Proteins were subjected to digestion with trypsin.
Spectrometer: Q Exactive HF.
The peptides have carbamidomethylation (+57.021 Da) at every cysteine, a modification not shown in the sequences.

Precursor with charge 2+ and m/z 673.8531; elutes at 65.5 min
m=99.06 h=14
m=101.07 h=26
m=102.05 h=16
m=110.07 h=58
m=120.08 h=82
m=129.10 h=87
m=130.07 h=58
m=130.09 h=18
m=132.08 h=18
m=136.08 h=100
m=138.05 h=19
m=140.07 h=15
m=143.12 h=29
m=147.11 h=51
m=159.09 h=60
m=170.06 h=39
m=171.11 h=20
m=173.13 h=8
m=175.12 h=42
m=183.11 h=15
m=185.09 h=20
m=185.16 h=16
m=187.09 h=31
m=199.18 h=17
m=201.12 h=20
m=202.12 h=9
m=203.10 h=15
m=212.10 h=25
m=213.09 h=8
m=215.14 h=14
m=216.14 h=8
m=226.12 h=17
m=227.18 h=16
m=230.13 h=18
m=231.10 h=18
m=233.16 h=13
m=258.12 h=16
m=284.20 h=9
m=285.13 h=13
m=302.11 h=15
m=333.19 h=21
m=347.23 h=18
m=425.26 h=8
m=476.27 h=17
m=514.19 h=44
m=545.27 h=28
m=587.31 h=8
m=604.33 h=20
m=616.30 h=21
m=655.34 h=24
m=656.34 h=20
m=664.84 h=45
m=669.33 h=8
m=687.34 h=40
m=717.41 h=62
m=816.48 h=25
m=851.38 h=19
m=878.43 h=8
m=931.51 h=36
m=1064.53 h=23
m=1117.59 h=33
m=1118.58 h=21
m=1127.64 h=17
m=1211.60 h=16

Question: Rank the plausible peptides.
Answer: QTWDVLQETVK (confidence 0.99)

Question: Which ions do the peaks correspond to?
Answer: 101.07 (a1+), 102.05 (imm(E)), 129.10 (y1-H2O+), 130.09 (y1-NH3+), 147.11 (y1+), 159.09 (imm(W)), 202.12 (a2+), 212.10 (b2-H2O+), 213.09 (b2-NH3+), 347.23 (y3+), 476.27 (y4+), 514.19 (b4-NH3+), 587.31 (y5-NH3+), 604.33 (y5+), 664.84 (parent-H2O++), 717.41 (y6+), 816.48 (y7+), 931.51 (y8+), 1117.59 (y9+)

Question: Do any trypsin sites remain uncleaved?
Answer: Missed cleavages: none.

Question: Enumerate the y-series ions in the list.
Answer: y1, y3, y4, y5, y6, y7, y8 and y9.

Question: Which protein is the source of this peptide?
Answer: Cullin-2 (100114184, A0A7M7Q3V9), residues 12 to 22.